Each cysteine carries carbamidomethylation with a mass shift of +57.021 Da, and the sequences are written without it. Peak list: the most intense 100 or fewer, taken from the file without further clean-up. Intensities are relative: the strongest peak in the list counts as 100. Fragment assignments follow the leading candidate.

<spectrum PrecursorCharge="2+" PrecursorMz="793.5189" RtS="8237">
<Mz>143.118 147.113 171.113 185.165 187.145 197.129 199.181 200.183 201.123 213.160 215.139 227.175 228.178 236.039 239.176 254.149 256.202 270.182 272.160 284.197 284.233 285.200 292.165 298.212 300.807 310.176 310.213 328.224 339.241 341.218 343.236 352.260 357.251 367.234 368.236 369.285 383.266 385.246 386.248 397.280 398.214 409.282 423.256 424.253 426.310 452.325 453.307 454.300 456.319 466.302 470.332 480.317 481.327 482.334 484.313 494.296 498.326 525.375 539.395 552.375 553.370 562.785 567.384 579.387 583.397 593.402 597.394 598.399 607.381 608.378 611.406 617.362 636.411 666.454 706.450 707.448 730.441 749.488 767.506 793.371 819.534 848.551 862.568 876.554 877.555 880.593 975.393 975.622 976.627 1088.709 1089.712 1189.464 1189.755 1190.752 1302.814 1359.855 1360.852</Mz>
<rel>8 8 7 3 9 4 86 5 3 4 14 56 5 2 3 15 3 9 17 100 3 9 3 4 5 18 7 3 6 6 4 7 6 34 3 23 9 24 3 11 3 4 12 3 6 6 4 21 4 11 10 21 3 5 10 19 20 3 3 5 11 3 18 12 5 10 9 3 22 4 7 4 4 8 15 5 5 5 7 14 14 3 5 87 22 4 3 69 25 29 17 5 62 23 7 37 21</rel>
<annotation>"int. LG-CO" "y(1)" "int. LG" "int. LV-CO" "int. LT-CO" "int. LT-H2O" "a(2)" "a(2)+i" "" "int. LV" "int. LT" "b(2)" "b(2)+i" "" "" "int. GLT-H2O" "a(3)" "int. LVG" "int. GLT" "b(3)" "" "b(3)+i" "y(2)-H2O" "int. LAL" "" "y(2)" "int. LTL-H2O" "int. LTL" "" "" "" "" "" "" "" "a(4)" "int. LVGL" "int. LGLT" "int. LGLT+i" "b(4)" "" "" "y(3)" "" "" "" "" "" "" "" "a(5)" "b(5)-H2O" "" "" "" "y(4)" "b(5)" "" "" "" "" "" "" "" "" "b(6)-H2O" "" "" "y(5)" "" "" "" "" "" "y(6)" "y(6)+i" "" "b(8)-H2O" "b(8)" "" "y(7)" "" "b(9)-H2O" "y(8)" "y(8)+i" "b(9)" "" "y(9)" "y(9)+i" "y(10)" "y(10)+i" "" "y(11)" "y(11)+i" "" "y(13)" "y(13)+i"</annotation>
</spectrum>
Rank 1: LLGLTLVGLVLALYK
Assignment confidence: 0.99
Next best: -
PTMs: none; Formula: C78H136N16O18; Share of listed intensity explained: 77%; Protein: Serum paraoxonase/arylesterase 1 (Pon1, P55159); Location: 4-18; Neutral mass: 1585.023 Da

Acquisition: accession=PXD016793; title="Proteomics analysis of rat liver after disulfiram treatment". Organism: Rattus norvegicus. Liver homogenized in sodium deoxycholate buffer, reduced/alkylated (TCEP, chloroacetamide), trypsin digested, SDB-RPS StageTip cleanup; nanoLC C18 120 min gradient, Q Exactive HF-X DDA top20 HCD positive mode; MaxQuant LFQ. The sample: strain: Sprague-Dawley; material: liver; treatment: disulfiram; dose: 100 mg/kg body weight; medium: standard diet; time: 12 weeks. The protease used was trypsin. Fragmentation mode: HCD.